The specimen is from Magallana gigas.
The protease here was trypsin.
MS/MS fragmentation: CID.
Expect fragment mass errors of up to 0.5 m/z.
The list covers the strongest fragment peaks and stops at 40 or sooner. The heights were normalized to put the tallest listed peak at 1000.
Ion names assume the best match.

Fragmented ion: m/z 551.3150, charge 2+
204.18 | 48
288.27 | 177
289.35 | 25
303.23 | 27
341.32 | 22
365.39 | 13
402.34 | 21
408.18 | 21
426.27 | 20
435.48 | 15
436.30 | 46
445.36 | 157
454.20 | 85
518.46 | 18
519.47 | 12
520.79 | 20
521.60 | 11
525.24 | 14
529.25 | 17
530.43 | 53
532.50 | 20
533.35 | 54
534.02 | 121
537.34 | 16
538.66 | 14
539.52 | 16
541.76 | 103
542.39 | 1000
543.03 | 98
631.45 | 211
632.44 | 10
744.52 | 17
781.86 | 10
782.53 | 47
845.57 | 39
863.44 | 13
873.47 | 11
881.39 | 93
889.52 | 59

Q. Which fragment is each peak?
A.
y2 204.18
y3 303.23
y4 402.34
y5 530.43
y6 631.45
y8 845.57
b3-17 341.32
b4-17 454.20
b7-17 782.53
b8-17 881.39
prec-18(2+) 542.39
y6 isotope 632.44

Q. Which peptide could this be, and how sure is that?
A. QQTITQVVGK (0.99)

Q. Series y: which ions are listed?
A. y2, y3, y4, y5, y6 and y8.

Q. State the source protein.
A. ER membrane protein complex subunit 1 (CGI_10002987, K1RUM2), residues 689 to 698; the same sequence is also encoded elsewhere (other genes: 4).

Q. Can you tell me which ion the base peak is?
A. The signal at m/z 542.39 is annotated prec-18(2+): the whole peptide after loss of water.

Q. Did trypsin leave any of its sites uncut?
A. The peptide contains none.